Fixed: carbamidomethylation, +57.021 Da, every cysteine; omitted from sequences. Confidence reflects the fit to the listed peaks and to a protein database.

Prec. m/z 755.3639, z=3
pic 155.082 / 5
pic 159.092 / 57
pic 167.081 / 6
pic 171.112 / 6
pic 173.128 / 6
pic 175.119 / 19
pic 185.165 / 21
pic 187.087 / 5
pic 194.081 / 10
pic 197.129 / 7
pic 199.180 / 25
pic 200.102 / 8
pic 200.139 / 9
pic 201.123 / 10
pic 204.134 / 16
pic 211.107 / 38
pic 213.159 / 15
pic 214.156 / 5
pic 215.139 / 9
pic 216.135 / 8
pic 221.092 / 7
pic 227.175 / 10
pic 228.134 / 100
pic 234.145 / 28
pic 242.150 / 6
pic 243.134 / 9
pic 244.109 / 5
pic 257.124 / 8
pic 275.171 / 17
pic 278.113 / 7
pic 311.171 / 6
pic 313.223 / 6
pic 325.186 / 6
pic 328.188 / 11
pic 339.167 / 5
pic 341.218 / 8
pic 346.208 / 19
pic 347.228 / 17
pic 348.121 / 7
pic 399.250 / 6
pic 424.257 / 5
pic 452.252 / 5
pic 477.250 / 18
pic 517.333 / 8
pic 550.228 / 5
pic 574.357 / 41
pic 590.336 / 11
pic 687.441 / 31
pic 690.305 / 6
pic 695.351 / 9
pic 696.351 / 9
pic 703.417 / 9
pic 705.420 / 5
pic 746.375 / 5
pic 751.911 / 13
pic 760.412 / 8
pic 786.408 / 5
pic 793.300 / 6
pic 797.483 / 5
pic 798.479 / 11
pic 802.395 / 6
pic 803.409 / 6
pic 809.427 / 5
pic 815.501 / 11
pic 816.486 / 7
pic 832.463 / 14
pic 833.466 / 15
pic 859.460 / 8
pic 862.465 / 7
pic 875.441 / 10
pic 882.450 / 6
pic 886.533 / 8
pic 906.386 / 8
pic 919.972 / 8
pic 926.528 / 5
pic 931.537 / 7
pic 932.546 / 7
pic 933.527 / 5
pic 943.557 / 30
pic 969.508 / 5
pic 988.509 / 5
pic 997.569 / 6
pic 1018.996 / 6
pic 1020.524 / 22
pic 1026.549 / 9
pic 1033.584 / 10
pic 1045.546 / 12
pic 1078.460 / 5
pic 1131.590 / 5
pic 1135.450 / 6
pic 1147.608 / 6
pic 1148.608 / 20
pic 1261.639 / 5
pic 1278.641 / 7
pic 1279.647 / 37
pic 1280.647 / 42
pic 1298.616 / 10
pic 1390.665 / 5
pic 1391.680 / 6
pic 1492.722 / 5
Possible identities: {"YGGSGQENLGDGWGAQLGGIISK": "good, 90%"}
PTMs: none
Molecular formula: C98H150N28O34
Precursor mass error: -7.5 ppm
Intensity explained: 35%
Bond coverage: 14 of 22
Organism: Ruegeria pomeroyi
Peak assignments:
159.09 → imm W
216.14 → y2-H2O
221.09 → b2
228.13 → int(LGG)
234.15 → y2
257.12 → int(GAQ)
278.11 → b3
341.22 → int(LGGI)
347.23 → y3
399.25 → y8-H2O^2
517.33 → y5
550.23 → b6
574.36 → y6
687.44 → y7
793.30 → b8
797.48 → y8-H2O
798.48 → y8-NH3
815.50 → y8
886.53 → y9
906.39 → b9
926.53 → y10-NH3
943.56 → y10
1135.45 → b12

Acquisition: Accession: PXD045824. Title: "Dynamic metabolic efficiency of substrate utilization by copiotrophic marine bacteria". Species listed for the study: Alteromonas macleodii and Ruegeria pomeroyi DSS-3. Sample details: strain: DSS-3; material: cells; medium: glucose + acetate. Enzyme used for proteolysis: trypsin. The measurements were made on Orbitrap Fusion.